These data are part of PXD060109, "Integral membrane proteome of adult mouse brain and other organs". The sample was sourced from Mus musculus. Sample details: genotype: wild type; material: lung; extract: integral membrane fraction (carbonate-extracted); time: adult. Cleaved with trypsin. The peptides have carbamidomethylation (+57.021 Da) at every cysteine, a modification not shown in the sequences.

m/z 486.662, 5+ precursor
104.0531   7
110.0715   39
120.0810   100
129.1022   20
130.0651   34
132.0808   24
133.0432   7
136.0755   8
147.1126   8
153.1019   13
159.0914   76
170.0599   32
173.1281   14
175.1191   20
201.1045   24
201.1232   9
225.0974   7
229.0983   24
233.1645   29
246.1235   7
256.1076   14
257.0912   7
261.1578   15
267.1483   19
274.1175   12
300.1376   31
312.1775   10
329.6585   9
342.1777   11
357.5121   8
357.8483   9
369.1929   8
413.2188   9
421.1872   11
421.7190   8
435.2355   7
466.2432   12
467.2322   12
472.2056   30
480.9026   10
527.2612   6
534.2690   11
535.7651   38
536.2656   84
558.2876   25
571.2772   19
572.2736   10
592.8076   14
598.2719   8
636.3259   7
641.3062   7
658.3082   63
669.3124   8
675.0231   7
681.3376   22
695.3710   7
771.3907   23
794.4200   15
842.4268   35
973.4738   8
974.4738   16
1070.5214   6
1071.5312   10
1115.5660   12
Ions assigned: 110.0715 is imm(H) | 120.0810 is imm(F) | 129.1022 is y1-H2O | 133.0432 is imm(C(cam)) | 147.1126 is y1 | 233.1645 is a2 | 261.1578 is b2 | 421.1872 is y3 | 435.2355 is int. LPSH | 466.2432 is y7++ | 467.2322 is int. SHNK | 534.2690 is y4 | 558.2876 is y9++ | 592.8076 is b10-NH3++ | 681.3376 is y5 | 794.4200 is y6 | 1115.5660 is y9
Possible identities:
1. LFFSHNKVEVLPSHLFLCNK, probability 0.90
Modifications: only the fixed ones | Formula: C114H173N29O28S | From protein: Volume-regulated anion channel subunit LRRC8C (Lrrc8c, Q8R502) | Residues: 665-684 | Species: Mus musculus | Observed mass: 2428.274 Da
Another precursor seems to contribute: WSLPMALSVCHR [z=3] - 175.1191 is y1 | 274.1175 is b2 | 312.1775 is y2 | 472.2056 is y3 | 571.2772 is y4 | 658.3082 is y5 | 771.3907 is y6 | 842.4268 is y7 | 973.4738 is y8 | 1070.5214 is y9